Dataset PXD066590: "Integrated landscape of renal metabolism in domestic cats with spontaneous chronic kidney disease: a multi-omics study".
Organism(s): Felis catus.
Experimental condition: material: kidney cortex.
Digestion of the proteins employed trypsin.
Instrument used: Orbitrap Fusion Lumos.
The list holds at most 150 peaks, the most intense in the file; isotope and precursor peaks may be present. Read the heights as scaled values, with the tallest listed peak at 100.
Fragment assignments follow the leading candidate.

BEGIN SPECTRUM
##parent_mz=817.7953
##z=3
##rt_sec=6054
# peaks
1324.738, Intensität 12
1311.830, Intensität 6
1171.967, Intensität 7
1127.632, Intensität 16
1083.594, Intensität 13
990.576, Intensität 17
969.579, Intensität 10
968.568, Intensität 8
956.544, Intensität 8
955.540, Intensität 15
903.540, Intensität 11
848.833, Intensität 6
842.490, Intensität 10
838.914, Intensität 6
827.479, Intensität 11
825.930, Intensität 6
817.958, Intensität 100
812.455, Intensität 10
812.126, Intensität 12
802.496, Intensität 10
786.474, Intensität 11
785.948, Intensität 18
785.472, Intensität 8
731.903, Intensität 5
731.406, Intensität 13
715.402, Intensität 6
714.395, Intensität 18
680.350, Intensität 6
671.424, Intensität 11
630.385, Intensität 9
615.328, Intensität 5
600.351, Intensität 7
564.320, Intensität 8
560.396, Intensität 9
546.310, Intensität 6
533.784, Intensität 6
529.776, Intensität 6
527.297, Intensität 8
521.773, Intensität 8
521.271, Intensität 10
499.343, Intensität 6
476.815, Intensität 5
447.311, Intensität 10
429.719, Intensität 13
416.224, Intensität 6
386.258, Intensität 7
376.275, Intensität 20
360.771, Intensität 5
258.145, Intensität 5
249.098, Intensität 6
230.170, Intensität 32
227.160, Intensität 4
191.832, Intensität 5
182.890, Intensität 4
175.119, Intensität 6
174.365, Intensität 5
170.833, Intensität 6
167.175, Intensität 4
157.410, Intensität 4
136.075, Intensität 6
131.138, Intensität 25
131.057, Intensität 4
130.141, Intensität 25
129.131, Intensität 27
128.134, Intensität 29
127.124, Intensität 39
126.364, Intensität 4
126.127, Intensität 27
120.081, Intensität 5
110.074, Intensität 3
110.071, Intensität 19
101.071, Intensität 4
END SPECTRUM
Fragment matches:
376.275 y1 +K(tmt)
447.311 y2 +A
560.396 y3 +L
802.496 y5 +NQ
903.540 y6 +T
990.576 y7 +S
1127.632 y8 +H
564.320 y8^2+
600.351 b3 +(tmt)-LQE
714.395 b4 +N
827.479 b5 +L
955.540 b6 +Q
1083.594 b7 +Q
1324.738 b9 +LQ
731.406 b10^2+ +H
671.424 y4-NH3
785.472 y5-NH3
101.071 Imm-Q
110.071 Imm-H
230.170 whole tag
126.127 tag reporter
127.124 tag reporter
128.134 tag reporter
129.131 tag reporter
130.141 tag reporter
131.138 tag reporter
715.402 b4 iso1
731.903 b10^2+ iso1
956.544 b6 iso1
Peptide call: (tmt)-LQENLQQLQHSTNQLAK(tmt)
Match confidence: near certain
Could also be: nothing close
Mods: a TMT 6/10/11-plex tag on the N-terminus and a TMT 6/10/11-plex tag on K17
Molecular formula: C100[13C]8H181N29[15N]2O33
Bonds covered: 12 of 16
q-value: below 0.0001
Protein match: t-SNARE coiled-coil homology domain-containing protein (STX12, A0ABI7YZ35)
Precursor neutral mass: 2450.364 Da
Order not shown by the fragments: L1-E3, L8-Q9, N13-Q14